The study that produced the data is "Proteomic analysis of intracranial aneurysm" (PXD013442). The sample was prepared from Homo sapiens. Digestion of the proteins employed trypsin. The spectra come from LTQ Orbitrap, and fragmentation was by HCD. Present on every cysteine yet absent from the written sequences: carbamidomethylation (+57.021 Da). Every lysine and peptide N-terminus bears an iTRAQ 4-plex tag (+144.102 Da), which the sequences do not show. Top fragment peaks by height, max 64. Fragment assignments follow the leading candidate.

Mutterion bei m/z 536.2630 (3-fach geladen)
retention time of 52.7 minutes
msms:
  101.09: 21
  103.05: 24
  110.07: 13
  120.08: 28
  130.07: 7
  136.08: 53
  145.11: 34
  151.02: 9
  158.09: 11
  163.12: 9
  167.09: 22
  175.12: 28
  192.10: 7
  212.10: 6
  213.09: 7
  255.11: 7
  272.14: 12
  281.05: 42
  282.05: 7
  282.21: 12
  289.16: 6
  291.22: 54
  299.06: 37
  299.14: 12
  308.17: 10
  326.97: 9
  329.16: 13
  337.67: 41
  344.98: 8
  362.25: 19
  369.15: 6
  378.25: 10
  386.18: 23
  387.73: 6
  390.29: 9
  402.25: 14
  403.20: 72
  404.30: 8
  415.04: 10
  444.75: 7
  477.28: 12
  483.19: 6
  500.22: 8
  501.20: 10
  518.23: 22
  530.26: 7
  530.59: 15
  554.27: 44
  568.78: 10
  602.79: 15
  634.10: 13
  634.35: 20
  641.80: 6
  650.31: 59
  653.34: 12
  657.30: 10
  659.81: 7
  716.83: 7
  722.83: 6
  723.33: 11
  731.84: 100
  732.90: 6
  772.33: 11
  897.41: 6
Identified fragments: 175.12: y1 +R, 289.16: y2 +N, 403.20: y3 +N, 518.23: y4 +D, 337.67: y5^2 +R, 568.78: y9^2, 650.31: y10^2 +Y, 308.17: b1 +Y, 602.79: b8^2, 659.81: b9^2 +N, 716.83: b10^2 +N, 158.09: y1-NH3, 272.14: y2-NH3, 386.18: y3-NH3, 500.22: y4-H2O, 501.20: y4-NH3, 657.30: y5-NH3, 329.16: y5-NH3^2, 772.33: y6-NH3, 641.80: y10-NH3^2, 554.27: b3-H2O, 653.34: b4-H2O, 530.26: precursor-H2O^3, 530.59: precursor-NH3^3, 120.08: imm. F, 136.08: imm. Y, 145.11: whole tag
Rank 1: YYTVFDRDNNR, 0.99
Elemental formula: C68[13C]3H103N20[15N]O22
Monoisotopic mass: 1605.7658 Da
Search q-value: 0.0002
Protein: Cathepsin D (CTSD, P07339)
Taxon: Homo sapiens